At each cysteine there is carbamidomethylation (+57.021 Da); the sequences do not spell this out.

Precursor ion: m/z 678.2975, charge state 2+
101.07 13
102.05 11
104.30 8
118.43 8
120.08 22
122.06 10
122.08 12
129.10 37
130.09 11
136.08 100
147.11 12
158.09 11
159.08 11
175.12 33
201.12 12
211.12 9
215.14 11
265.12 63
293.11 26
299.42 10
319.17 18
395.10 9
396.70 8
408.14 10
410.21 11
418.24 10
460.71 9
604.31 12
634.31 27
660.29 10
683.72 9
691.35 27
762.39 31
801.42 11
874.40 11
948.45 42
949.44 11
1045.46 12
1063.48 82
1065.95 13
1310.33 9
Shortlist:
- YEDGEASWVGSR, firm, 99%
Elemental formula: C58H82N16O22; Precursor error: +1.1 ppm; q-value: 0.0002; Neutral mass: 1354.580 Da; Residues whose order the peaks leave open: Y1-E2, G4-E5, G10-S11
Marked peaks: 175.12 -> y1 +R; 319.17 -> y3 +GS; 418.24 -> y4 +V; 604.31 -> y5 +W; 691.35 -> y6 +S; 762.39 -> y7 +A; 948.45 -> y9 +GE; 1063.48 -> y10 +D; 293.11 -> b2 +YE; 408.14 -> b3 +D; 158.09 -> y1-NH3; 874.40 -> y8-NH3; 1045.46 -> y10-H2O; 265.12 -> a2; 159.08 -> AS internal; 102.05 -> immonium E; 136.08 -> immonium Y

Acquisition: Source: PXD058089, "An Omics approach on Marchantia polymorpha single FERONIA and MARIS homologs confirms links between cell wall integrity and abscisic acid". Organism(s): Marchantia polymorpha. Experimental condition: run type: fraction series; material: thallus with rhizoids; pooled conditions: Tak-1, Tak-2, Mpfer-1, Mpmri-1; extract: strong cation exchange fractionation; fraction: SCX fraction 6. Protein cleavage by trypsin. MS2 spectra: HCD, acquired on Q Exactive Plus.